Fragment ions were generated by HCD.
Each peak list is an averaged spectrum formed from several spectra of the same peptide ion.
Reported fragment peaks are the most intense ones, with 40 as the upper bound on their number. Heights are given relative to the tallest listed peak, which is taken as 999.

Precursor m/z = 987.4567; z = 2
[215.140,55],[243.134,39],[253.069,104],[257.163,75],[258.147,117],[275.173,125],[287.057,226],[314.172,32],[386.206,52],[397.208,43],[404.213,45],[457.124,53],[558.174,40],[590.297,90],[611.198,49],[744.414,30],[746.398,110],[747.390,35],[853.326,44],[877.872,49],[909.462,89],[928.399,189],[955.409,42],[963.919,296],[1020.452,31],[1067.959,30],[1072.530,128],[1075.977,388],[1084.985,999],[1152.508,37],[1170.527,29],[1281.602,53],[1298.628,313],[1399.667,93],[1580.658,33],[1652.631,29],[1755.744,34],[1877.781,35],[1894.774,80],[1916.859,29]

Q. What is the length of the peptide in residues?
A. Its length is 15 residues.

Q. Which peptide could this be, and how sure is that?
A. {"ELATC[Carbamidomethyl]TPEYYRWEQK": 0.99}

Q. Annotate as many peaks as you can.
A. 215.140 [a2] | 243.134 [b2] | 257.163 [y2-H2O] | 258.147 [y2-NH3] | 275.173 [y2] | 314.172 [b3] | 386.206 [y3-H2O] | 397.208 [b4-H2O] | 404.213 [y3] | 590.297 [y4] | 746.398 [y5] | 747.390 [y5 iso1] | 909.462 [y6] | 1072.530 [y7] | 1281.602 [y9-NH3] | 1298.628 [y9] | 1399.667 [y10]

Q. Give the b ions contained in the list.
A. b2 and b3.

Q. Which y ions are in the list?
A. y2, y3, y4, y5, y6, y7, y9 and y10.

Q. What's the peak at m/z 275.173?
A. m/z 275.173 = y2; the last 2 residues (QK), charge 1+.